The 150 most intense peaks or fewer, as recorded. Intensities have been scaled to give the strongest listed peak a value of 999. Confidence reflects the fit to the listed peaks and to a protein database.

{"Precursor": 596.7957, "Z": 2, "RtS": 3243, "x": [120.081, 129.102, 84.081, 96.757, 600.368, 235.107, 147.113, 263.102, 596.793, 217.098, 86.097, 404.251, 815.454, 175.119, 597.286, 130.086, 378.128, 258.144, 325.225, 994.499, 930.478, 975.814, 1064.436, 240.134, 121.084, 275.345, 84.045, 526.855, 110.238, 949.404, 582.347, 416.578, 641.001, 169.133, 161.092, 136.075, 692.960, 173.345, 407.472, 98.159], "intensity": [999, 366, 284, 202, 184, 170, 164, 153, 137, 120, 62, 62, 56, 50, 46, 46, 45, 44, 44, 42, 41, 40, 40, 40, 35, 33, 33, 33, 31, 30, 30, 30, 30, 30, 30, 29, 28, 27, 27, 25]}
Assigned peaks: 147.113 y1; 404.251 y3; 600.368 y5; 815.454 y7; 930.478 y8; 263.102 b2; 378.128 b3; 129.102 y1-H2O; 130.086 y1-NH3; 258.144 y2-H2O; 582.347 y5-H2O; 235.107 a2; 596.793 precursor++; 84.045 immonium E-H2O; 84.081 immonium K-NH3; 120.081 immonium F; 121.084 immonium F iso1
Assignment: FDDTNPVKEK
Certainty: high, 99%
Formula: C52H81N13O19
Mass error: -0.3 ppm
Intensity explained: 73%
Bonds covered: 5 of 9
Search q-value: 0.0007
Protein: Glutamyl-tRNA synthetase (TRIADDRAFT_54976, B3RQG2)
Order taken from the database: F1-D2, T4-N5, P6-V7, K8-E9

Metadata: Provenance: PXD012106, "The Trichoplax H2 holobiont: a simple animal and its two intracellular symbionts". The material is from Trichoplax sp. H2. Recorded for this sample: material: whole animals. Proteins were digested with trypsin. MS instrument: Q Exactive | fragmentation: HCD.